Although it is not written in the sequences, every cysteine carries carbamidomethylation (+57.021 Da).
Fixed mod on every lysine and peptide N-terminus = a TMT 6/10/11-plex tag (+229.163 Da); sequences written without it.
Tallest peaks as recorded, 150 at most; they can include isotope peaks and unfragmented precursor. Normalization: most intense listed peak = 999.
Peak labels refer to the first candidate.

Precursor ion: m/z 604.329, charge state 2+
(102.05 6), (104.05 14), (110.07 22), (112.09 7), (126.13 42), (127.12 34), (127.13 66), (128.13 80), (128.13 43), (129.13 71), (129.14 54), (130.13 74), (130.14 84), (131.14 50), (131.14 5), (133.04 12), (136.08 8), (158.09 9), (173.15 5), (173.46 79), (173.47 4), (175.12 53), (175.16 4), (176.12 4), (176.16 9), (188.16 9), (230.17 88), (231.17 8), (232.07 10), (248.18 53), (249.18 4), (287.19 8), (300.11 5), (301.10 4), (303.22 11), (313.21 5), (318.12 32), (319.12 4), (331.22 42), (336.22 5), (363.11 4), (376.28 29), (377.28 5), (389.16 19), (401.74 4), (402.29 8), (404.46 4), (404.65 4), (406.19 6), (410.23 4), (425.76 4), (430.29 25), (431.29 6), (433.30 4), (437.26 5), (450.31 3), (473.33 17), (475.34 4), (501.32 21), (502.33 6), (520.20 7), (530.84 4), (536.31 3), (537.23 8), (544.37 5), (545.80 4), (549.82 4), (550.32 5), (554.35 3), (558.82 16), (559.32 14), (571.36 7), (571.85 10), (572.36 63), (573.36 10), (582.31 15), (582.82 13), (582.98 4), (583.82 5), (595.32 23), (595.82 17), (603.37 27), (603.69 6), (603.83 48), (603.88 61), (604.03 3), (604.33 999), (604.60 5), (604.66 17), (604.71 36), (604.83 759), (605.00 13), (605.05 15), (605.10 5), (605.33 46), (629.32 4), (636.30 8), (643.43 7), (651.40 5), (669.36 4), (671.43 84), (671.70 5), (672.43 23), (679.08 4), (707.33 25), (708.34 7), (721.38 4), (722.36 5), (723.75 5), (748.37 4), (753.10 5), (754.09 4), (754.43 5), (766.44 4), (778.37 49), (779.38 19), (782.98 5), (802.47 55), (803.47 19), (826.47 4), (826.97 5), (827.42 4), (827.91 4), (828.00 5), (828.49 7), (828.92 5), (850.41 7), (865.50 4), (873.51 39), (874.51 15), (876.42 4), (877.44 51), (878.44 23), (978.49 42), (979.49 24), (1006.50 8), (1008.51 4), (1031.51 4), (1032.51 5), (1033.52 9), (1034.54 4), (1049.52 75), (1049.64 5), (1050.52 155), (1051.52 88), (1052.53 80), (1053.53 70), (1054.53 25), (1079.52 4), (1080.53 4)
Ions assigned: 604.33 = precursor^2+; 230.17 = tag ion; 130.14 = reporter; 671.43 = b5; 128.13 = reporter; 130.13 = reporter; 129.13 = reporter; 127.13 = reporter; 572.36 = b4; 802.47 = b6; 129.14 = reporter; 175.12 = y1; 877.44 = y8; 131.14 = reporter; 778.37 = y7; 128.13 = reporter; 126.13 = reporter; 331.22 = b1; 873.51 = b7; 127.12 = reporter; 318.12 = y2-NH3; 430.29 = b2; 707.33 = y6; 878.44 = y8 M+1; 595.32 = precursor-H2O^2+; 672.43 = b5 M+1; 501.32 = b3; 803.47 = b6 M+1; 779.38 = y7 M+1; 389.16 = y3-NH3; 595.82 = precursor-H2O^2+ M+1; 473.33 = a3; 874.51 = b7 M+1; 104.05 = imm(M); 133.04 = imm(C(cam)); 303.22 = a1; 232.07 = int. AC; 573.36 = b4 M+1; 158.09 = y1-NH3; 636.30 = y5; 402.29 = a2; 231.17 = tag ion M+1; 537.23 = y4; 520.20 = y4-NH3; 708.34 = y6 M+1; 643.43 = a5; 112.09 = imm(R-NH3); 406.19 = y3; 431.29 = b2 M+1; 502.33 = b3 M+1; 544.37 = a4; 131.14 = reporter; 363.11 = int. MAC; 176.12 = y1 M+1; 554.35 = b4-H2O
Interpretation: TVAAVMACR
Match confidence: 99%
Alternative assignments: -
Calculated mass: 1206.6416 Da; Backbone bonds with an ion: 8 of 8; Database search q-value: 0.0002; Protein's organism: Homo sapiens; Residues whose order the peaks leave open: none

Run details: Species: Homo sapiens. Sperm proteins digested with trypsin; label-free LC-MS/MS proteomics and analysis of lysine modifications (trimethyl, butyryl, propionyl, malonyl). Recorded for this sample: material: sperm from semen; clinical group: normal. Digestion enzyme: trypsin. Precursors were fragmented using HCD; instrument: Orbitrap Fusion.